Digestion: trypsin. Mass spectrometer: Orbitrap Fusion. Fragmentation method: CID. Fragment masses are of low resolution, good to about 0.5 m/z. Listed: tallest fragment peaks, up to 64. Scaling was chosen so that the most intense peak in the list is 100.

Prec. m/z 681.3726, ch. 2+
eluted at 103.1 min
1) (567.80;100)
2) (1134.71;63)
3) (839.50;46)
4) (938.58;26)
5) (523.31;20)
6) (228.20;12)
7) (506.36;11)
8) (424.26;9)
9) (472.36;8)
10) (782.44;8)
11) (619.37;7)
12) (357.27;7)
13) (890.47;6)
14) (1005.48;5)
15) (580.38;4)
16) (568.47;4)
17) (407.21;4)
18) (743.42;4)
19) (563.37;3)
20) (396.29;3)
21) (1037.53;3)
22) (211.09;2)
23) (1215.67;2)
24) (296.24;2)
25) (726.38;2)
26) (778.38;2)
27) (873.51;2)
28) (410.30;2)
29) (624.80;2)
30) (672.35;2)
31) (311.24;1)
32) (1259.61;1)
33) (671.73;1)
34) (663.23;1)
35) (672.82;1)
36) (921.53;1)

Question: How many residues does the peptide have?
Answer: The peptide is 12 residues long.

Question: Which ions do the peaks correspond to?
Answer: y3 +PLK at 357.27, y4 +D at 472.36, y5 +F at 619.37, y6 +Y at 782.44, y7 +G at 839.50, y8 +V at 938.58, y9 +V at 1037.53, y10 +P at 1134.71, y10^2 at 567.80, b2 +LN at 228.20, b4 +PV at 424.26, b5 +V at 523.31, b6 +G at 580.38, b7 +Y at 743.42, b8 +F at 890.47, b9 +D at 1005.48, b11 +PL at 1215.67, y8-NH3 at 921.53, b2-NH3 at 211.09, b4-NH3 at 407.21, b5-NH3 at 506.36, b6-NH3 at 563.37, b7-NH3 at 726.38, b8-NH3 at 873.51, a4 at 396.29

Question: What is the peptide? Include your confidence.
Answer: LNPVVGYFDPLK (confident)

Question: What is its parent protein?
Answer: Chloroplast light harvesting protein (AB1Y20_021339, A0AB34JIF1), residues 37 to 48.